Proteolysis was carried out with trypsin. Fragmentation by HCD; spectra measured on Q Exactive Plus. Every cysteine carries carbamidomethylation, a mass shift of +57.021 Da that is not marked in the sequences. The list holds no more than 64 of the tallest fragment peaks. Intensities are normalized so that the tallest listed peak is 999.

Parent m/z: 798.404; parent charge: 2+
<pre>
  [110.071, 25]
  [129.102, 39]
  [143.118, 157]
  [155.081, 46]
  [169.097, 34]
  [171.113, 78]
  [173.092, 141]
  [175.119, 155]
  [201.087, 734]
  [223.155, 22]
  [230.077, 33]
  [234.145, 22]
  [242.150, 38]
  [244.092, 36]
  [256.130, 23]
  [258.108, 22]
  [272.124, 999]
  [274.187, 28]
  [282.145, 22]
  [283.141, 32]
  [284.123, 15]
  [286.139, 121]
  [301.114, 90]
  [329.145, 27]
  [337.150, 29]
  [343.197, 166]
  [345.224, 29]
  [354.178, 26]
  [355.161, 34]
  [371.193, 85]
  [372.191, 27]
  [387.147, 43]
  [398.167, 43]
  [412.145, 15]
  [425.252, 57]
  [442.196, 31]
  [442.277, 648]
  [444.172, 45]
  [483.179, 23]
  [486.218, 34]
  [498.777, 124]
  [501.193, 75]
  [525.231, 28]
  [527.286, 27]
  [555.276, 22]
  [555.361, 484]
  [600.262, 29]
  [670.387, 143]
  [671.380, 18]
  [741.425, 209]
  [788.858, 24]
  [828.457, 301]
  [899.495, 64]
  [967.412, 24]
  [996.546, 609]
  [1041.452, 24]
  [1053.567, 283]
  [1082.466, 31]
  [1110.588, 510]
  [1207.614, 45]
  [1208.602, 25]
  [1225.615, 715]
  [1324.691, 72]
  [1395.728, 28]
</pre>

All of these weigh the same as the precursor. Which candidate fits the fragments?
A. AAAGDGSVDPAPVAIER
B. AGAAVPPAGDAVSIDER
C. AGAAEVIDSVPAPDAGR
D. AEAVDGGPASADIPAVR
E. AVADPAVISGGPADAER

Candidate D: AEAVDGGPASADIPAVR. Count the b and y ions that match: 1 for A, 1 for B, 1 for C, 23 for D and 3 for E.

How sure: 0.99
Interpreted peaks: b3 272.124 | b2 201.087 | y13 1225.615 | y4 442.277 | y10 996.546 | y12 1110.588 | y5 555.361 | y8 828.457 | y11 1053.567 | y7 741.425 | a4 343.197 | int. AV-CO 143.118 | y1 175.119 | y6 670.387 | a2 173.092 | y10^2 498.777 | int. AVD 286.139 | b4 371.193 | int. AV 171.113 | y14 1324.691 | y9 899.495 | y4-NH3 425.252 | int. GP 155.081 | y13-H2O 1207.614 | int. PA 169.097 | b5 486.218 | int. DGG 230.077 | int. GGPA 283.141 | int. PASAD 442.196 | b7 600.262 | y3 345.224 | y2 274.187 | b6-H2O 525.231 | y15 1395.728 | y11^2 527.286 | int. VDGG 329.145 | b12 1041.452 | int. PAS 256.130 | int. PASADI 555.276